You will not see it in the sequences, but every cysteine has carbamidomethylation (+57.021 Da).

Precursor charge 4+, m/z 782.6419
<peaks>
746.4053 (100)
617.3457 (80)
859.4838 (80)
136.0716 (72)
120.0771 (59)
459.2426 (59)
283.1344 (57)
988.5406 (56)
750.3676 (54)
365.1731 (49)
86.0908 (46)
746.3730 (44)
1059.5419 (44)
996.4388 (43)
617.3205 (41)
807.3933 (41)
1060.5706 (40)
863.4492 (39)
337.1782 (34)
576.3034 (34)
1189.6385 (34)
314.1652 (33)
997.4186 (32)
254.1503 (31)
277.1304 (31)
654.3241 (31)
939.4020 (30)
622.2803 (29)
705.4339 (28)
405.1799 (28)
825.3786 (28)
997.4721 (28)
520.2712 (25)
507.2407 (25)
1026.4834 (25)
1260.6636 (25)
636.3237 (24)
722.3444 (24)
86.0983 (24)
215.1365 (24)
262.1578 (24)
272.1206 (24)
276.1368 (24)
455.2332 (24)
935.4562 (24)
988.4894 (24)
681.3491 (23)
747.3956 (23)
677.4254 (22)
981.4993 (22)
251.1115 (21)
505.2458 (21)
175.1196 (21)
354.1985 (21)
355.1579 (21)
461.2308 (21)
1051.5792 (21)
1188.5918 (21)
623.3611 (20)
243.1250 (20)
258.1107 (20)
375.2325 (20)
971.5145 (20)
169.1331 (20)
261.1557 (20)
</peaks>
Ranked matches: {"ANPVFDYQLYFQEPGVAEAELEQNLSR": 0.90}
PTMs: none; Molecular formula: C141H207N35O46; Monoisotopic mass: 3126.4934 Da; Bond coverage: 7 of 26; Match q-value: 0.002; Source protein: Bifunctional epoxide hydrolase 2 (EPHX2, P34913); Measured neutral mass: 3126.538 Da; Order not shown by the fragments: A1-A17, E20-L21, Q23-N24, L25-S26
Matched peaks: imm. L/I (86.0983); y1+ (175.1196); y6-NH3++ (365.1731); y3+ (375.2325); y5+ (617.3457); y6+ (746.3730); y8+ (988.4894); y9+ (1059.5419); y10+ (1188.5918)

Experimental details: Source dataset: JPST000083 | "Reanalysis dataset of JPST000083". Species: Homo sapiens. Conditions of this sample: strain: 414C2 induced pluripotent stem cell line; material: cells. The peptides result from digestion with trypsin. Data were collected on TripleTOF 5600.